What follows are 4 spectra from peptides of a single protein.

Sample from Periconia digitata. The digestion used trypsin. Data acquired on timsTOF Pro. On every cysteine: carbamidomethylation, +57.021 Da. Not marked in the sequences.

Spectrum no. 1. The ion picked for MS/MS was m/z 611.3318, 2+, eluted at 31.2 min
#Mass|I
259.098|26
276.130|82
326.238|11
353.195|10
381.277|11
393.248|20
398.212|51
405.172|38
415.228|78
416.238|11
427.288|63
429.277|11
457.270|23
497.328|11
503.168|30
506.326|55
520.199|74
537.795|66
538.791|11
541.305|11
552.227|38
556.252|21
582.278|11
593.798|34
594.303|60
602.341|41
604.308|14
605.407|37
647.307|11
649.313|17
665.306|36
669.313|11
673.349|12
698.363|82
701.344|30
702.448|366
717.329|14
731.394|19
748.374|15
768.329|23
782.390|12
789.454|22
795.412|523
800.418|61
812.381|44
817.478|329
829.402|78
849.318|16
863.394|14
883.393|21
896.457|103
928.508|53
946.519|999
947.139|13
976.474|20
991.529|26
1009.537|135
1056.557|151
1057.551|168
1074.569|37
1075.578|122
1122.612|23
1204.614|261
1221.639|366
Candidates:
1. FQEDPVLFVK - strong
Labelled peaks: 946.519 y8, 702.448 y6, 1221.639 p, 817.478 y7, 1057.551 b9-H2O, 1056.557 y9-H2O, 276.130 b2, 829.402 b7, 520.199 b4, 537.795 y9 2+, 506.326 y4, 928.508 y8-H2O, 812.381 b7-NH3, 405.172 b3, 605.407 y5, 1074.569 y9, 503.168 b4-NH3, 393.248 y3, 976.474 b8

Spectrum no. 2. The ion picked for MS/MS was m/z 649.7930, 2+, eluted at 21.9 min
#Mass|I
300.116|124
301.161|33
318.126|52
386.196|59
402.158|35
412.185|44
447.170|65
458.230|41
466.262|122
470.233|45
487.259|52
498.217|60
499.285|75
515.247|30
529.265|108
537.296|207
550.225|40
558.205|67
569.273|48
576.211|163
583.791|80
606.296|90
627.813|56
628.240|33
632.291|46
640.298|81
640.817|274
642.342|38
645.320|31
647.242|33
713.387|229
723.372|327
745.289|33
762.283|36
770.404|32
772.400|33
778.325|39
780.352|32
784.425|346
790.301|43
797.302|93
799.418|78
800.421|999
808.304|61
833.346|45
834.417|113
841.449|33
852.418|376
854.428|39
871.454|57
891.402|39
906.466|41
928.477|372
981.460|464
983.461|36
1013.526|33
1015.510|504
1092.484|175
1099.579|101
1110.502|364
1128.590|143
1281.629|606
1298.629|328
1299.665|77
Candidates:
1. STEEEWAYVGK - very strong
Labelled peaks: 981.460 y8, 852.418 y7, 1110.502 y9, 723.372 y6, 537.296 y5, 1092.484 y9-H2O, 576.211 b5, 300.116 b3-H2O, 466.262 y4, 834.417 y7-H2O, 558.205 b5-H2O, 447.170 b4, 318.126 b3, 550.225 int(EWAY), 762.283 b6
Likely also present: QASDIAALAPEGR (2+), giving 402.158 b4, 458.230 y4, 529.265 y5, 713.387 y7, 784.425 y8

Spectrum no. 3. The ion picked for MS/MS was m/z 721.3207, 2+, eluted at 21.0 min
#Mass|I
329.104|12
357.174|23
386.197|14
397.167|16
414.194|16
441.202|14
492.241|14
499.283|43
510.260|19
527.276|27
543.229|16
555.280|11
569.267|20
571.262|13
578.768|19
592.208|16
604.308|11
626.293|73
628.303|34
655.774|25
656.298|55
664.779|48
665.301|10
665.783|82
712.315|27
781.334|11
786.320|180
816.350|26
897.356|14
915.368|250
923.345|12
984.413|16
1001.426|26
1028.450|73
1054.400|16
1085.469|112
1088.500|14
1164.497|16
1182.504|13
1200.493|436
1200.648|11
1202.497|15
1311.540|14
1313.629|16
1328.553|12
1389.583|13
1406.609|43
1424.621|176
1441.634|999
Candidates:
1. LQDGLECGGAYMK - very strong
Labelled peaks: 1441.634 p, 1200.493 y11, 915.368 y8, 786.320 y7, 1085.469 y10, 1028.450 y9, 626.293 y6, 664.779 y12 2+, 499.283 a5, 712.315 p-H2O 2+, 527.276 b5, 816.350 b7, 1001.426 b10, 655.774 y12-H2O 2+, 357.174 b3, 569.267 y5, 1164.497 b11, 414.194 b4, 397.167 b4-NH3, 984.413 b10-NH3, 897.356 y8-H2O, 1311.540 y12-NH3, 1328.553 y12

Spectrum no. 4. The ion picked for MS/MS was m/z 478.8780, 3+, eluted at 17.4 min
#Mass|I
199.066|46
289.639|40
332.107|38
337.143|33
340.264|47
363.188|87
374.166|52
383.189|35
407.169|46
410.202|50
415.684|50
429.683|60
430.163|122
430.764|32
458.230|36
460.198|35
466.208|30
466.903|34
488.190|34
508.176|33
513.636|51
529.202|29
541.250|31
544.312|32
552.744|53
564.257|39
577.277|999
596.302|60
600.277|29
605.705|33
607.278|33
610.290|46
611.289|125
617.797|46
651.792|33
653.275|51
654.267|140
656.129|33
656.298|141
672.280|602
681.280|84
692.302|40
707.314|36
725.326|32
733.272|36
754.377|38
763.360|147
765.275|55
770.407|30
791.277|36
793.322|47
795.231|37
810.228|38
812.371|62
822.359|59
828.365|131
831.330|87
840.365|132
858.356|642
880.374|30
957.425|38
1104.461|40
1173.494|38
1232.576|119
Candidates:
1. DSKPEDWVDESK - very strong
Labelled peaks: 577.277 y5, 858.356 b7, 672.280 b6, 763.360 y6, 654.267 b6-H2O, 1232.576 y10, 363.188 y3, 429.683 b7 2+, 552.744 y9 2+, 410.202 b4-H2O, 332.107 int(DES), 957.425 b8, 460.198 y4-H2O, 651.792 y11-NH3 2+

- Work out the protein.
  Calnexin (PDIGIT_LOCUS5204, A0A9W4U9Y6).

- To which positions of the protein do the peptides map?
  STEEEWAYVGK (72-82), LQDGLECGGAYMK (134-146), DSKPEDWVDESK (257-268), FQEDPVLFVK (461-470).

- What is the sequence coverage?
  covered=46; length=568 residues; coverage=8%